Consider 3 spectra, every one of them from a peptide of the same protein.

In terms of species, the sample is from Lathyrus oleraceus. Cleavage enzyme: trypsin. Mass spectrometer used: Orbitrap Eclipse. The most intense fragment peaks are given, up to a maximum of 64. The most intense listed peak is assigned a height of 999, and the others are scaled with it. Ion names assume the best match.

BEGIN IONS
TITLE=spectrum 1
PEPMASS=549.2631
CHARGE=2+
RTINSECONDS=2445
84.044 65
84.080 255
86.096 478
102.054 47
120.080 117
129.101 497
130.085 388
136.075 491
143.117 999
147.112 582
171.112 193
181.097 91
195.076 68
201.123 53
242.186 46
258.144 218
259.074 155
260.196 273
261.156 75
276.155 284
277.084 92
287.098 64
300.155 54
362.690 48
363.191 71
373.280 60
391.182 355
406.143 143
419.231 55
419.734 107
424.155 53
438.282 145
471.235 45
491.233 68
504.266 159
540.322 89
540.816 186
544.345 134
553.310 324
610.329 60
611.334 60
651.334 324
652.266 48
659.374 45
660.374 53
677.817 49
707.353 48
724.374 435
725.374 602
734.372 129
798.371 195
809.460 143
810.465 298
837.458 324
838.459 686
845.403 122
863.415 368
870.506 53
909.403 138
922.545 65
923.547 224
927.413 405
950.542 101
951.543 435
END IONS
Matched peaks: y1 +K (147.112), y2 +E (276.155), y3 +D (391.182), y4 +I (504.266), y5 +F (651.334), y6 +M(ox) (798.371), y7 +E (927.413), b2 +AV (171.112), b3 +E (300.155), y1-H2O (129.101), y1-NH3 (130.085), y2-H2O (258.144), y6-CH4SO (734.372), y7-CH4SO (863.415), y7-H2O (909.403), a2 (143.117), int. EM(ox)F-H2O (406.143), int. EM(ox)F (424.155), imm(E-H2O) (84.044), imm(K-NH3) (84.080), imm(L/I) (86.096), imm(E) (102.054), imm(F) (120.080)
Top candidate: AVEM(ox)FIDEK, probability 99%
Probably mixed in: RAPIDGNLLK [z=2] - y2 (260.196), y3 (373.280), b4 (438.282), y5 (544.345), b5 (553.310), b6 (610.329), y6 (659.374), b7 (724.374), b8 (837.458), b9 (950.542)

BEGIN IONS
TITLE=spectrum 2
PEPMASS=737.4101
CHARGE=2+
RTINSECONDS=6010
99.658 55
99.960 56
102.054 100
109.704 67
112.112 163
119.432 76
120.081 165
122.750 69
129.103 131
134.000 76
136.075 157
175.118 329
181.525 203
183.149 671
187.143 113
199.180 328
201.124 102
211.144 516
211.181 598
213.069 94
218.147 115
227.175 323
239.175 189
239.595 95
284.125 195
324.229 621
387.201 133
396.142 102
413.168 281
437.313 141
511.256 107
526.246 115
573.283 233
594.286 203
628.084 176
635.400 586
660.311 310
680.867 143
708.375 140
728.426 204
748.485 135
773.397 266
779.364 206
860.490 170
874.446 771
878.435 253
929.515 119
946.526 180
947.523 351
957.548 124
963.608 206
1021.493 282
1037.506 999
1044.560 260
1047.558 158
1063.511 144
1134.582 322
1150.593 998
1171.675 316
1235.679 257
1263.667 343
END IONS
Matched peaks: y1 +R (175.118), y3 +PD (387.201), y4 +W (573.283), y5 +S (660.311), y6 +L (773.397), y7 +T (874.446), y8 +Y (1037.506), y9 +L (1150.593), y10 +I (1263.667), y11²⁺ +P (680.867), b2 +LP (211.144), b3 +I (324.229), b4 +L (437.313), a2 (183.149), int. IL-CO (199.180), int. LS (201.124), int. IL (227.175), imm(Y) (136.075)
Top candidate: LPILYTLSWPDR, probability 99%

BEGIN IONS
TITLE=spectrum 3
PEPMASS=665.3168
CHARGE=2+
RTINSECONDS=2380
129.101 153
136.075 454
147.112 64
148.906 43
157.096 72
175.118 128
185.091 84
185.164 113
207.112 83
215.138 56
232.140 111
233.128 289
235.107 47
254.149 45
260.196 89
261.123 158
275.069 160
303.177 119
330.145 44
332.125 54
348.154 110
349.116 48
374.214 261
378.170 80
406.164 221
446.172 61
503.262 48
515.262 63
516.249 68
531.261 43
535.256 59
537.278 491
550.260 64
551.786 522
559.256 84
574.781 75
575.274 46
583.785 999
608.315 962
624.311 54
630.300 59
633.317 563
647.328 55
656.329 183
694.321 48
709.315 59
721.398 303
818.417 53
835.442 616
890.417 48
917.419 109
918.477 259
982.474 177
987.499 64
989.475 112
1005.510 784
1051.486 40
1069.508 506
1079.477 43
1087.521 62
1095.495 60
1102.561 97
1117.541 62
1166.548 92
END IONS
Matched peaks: y1 +R (175.118), y2 +G (232.140), y3 +A (303.177), y4 +A (374.214), y5 +Y (537.278), y6 +A (608.315), y7 +L (721.398), y8 +N (835.442), y9 +M(ox) (982.474), y10 +S (1069.508), y10²⁺ (535.256), y11²⁺ +P (583.785), b2 +YP (261.123), b3 +S (348.154), y8-NH3 (818.417), y9-CH4SO (918.477), y10-CH4SO (1005.510), y10-CH4SO²⁺ (503.262), y11-CH4SO (1102.561), y11-CH4SO²⁺ (551.786), y11-H2O²⁺ (574.781), y11-NH3²⁺ (575.274), b3-H2O (330.145), a2 (233.128), parent-CH4SO²⁺ (633.317), int. PS-CO (157.096), int. PS (185.091), int. AY-CO (207.112), int. AY (235.107), int. PSM(ox) (332.125), int. SM(ox)N (349.116), int. PSM(ox)N (446.172), int. PSM(ox)NL (559.256), imm(Y) (136.075)
Top candidate: YPSM(ox)NLAYAAGR, probability 99%

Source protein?
1-deoxy-D-xylulose-5-phosphate reductoisomerase (KIW84_041834, A0A9D4XDR1, Pisum sativum).

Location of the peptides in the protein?
LPILYTLSWPDR (344-355), YPSMNLAYAAGR (384-395), AVEMFIDEK (411-419).

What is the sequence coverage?
Of the 474 residues in the protein, the peptides cover 33, or 7%.